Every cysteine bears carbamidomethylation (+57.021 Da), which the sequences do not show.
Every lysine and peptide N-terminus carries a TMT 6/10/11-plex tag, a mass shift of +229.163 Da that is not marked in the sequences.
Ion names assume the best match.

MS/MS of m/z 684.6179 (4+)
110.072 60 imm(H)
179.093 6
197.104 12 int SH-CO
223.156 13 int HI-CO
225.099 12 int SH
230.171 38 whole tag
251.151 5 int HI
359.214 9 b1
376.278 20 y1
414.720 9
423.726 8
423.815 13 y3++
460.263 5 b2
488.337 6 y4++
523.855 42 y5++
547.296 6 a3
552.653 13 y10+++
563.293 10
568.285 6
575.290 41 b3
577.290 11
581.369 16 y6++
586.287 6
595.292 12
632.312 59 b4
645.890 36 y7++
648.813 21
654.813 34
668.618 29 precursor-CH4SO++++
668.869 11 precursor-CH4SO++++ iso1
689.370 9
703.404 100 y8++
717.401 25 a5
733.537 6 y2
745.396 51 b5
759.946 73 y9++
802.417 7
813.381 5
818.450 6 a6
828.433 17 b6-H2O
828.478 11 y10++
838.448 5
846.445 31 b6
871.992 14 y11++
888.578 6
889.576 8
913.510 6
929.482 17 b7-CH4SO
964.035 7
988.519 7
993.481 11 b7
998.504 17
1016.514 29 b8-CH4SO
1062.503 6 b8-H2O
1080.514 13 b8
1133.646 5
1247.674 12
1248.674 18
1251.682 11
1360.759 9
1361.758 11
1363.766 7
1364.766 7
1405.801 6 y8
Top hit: ETDGITM(+15.99)SHIDEDAELKK (99%)
Formula: C108[13C]12H198N25[15N]3O41S
Theoretical neutral mass: 2734.4304 Da
Cleavages seen: 17 of 17
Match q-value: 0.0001
Protein's organism: Desulfitobacterium hafniense
Precursor neutral mass: 2734.442 Da
Stretches of unproven order: none

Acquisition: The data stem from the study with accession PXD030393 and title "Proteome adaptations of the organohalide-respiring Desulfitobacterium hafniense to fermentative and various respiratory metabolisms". The sample material stems from Desulfitobacterium hafniense DCB-2. The sample: strain: DCB-2; material: cells; extract: OFF-Gel peptide fraction; fraction: 01. The digesting enzyme was trypsin. MS2 spectra: HCD, acquired on Orbitrap Fusion Lumos.